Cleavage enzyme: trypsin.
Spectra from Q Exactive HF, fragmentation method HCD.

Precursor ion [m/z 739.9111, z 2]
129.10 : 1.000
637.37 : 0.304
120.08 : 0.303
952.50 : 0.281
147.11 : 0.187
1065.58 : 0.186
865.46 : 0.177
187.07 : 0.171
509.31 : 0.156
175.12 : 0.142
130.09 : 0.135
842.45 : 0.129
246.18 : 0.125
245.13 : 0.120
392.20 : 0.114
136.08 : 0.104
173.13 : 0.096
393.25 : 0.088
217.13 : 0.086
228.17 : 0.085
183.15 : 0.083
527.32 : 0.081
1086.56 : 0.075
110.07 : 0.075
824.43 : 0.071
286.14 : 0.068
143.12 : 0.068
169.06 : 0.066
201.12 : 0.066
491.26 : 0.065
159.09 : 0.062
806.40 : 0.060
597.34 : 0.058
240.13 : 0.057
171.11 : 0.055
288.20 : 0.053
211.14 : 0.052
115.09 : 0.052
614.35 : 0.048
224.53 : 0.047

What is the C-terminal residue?
Lysine, K.

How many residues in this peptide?
The peptide is 13 residues long.

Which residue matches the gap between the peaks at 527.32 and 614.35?
The separation is 87.03, consistent with serine (S) at residue mass 87.03.

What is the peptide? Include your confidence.
- EGVKLSPMPFFVK	99%

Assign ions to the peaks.
y1 = 147.11, y2 = 246.18, y3 = 393.25, y5 = 637.37, y7 = 865.46, y8 = 952.50, y9 = 1065.58, y10++ = 597.34, b2 = 187.07, b3 = 286.14, b5 = 527.32, b6 = 614.35, b8 = 842.45, b10 = 1086.56, y1-H2O = 129.10, y1-NH3 = 130.09, y2-H2O = 228.17, b2-H2O = 169.06, b5-H2O = 509.31, b8-H2O = 824.43, LS-CO internal = 173.13, LS internal = 201.12, PF-CO internal = 217.13, PF internal = 245.13, PFF internal = 392.20, F immonium = 120.08